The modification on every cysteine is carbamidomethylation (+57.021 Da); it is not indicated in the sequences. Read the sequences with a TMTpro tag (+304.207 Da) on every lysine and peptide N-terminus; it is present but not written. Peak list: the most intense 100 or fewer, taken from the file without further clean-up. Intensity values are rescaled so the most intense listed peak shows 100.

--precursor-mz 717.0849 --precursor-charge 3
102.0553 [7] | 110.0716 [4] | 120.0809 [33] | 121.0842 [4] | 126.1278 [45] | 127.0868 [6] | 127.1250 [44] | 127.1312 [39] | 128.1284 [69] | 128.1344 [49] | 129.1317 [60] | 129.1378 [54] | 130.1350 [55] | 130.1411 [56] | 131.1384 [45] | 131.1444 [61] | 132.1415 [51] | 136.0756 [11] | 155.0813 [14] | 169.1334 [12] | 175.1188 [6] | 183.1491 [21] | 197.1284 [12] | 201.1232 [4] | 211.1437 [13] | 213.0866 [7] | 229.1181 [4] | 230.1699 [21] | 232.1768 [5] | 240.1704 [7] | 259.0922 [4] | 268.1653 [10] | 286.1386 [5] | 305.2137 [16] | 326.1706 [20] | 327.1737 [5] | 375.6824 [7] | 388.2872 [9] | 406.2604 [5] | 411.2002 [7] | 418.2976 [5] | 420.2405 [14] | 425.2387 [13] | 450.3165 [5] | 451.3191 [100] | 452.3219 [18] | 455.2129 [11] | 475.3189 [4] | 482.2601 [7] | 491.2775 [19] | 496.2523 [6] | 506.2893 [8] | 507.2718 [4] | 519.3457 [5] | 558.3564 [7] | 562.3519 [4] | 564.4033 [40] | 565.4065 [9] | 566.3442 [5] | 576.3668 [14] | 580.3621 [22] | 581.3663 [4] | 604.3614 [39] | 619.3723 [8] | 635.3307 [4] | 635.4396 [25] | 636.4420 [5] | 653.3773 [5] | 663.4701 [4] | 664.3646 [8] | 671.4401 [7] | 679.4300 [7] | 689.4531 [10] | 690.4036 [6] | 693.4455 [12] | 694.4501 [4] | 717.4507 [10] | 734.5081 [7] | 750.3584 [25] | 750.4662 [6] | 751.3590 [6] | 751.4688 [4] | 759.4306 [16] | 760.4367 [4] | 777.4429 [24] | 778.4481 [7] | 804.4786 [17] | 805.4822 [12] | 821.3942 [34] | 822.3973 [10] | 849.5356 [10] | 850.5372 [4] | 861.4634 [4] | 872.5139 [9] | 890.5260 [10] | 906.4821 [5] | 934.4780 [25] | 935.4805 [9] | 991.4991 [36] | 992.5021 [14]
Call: DSQDALGPLVDVALK (99%)
Precursor error: +1.9 ppm | Intensity explained: 64% | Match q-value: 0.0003 | Neutral mass: 2148.233 Da | Residues the ladder does not order: P8-V10
Ions assigned:
451.32: y1+
128.13: tag reporter
131.14: tag reporter
129.13: tag reporter
130.14: tag reporter
130.14: tag reporter
129.14: tag reporter
132.14: tag reporter
128.13: tag reporter
126.13: tag reporter
131.14: tag reporter
127.13: tag reporter
564.40: y2+
127.13: tag reporter
991.50: b7+
821.39: b5+
635.44: y3+
750.36: b4+
934.48: b6+
452.32: y1+ isotope
305.21: whole tag
420.24: b1+
992.50: b7+ isotope
425.24: internal-PLVD
268.17: internal-LGP
822.40: b5+ isotope
849.54: y5+
565.41: y2+ isotope
935.48: b6+ isotope
734.51: y4+
751.36: b4+ isotope
636.44: y3+ isotope
286.14: internal-DVA
906.48: a6+
850.54: y5+ isotope
635.33: b3+
507.27: b2+

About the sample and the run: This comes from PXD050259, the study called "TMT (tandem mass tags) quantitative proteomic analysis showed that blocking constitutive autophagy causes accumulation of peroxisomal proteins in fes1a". In terms of species, the sample is from Arabidopsis thaliana. Protease for the digest: trypsin. Setup: Q Exactive HF, HCD.